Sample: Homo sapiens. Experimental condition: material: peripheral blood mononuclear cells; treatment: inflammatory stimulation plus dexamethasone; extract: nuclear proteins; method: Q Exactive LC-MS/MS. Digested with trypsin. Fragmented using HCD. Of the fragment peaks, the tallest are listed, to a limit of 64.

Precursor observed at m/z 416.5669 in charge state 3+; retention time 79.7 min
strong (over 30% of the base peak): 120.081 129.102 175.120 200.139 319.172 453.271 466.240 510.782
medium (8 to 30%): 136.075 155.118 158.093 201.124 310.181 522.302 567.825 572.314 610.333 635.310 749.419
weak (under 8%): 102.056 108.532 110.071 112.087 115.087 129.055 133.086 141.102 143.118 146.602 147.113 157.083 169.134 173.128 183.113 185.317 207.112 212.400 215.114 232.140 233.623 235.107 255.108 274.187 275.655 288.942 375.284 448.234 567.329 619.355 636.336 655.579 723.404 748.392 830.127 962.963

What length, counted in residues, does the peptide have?
Its length is 11 residues.

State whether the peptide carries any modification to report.
Negative.

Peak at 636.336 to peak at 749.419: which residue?
Taking the difference yields 113.083, in agreement with leucine or isoleucine (L/I), residue mass 113.084.

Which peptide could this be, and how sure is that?
NIDRLGLFSGR
How sure: 99%

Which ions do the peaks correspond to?
imm. R-NH3 at 112.09; imm. F at 120.08; y1-NH3 at 158.09; y1 at 175.12; a2 at 200.14; internal FS-CO at 207.11; y2-NH3 at 215.11; y2 at 232.14; y4++ at 233.62; internal FS at 235.11; y3 at 319.17; y4-H2O at 448.23; y8++ at 453.27; y4 at 466.24; y9++ at 510.78; y10++ at 567.33; y6 at 636.34; y7 at 749.42

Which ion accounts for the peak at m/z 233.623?
Ion y4++ is the peak at m/z 233.623: the last 4 residues (FSGR), charge 2+.

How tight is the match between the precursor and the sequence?
Since the calculated m/z is 416.5667, the error works out to +0.5 ppm.

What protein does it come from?
Integrator complex subunit 5 (INTS5, Q6P9B9), residues 995 to 1005.

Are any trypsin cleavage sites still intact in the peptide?
The missed-cleavage count is 1, with no cut after R4.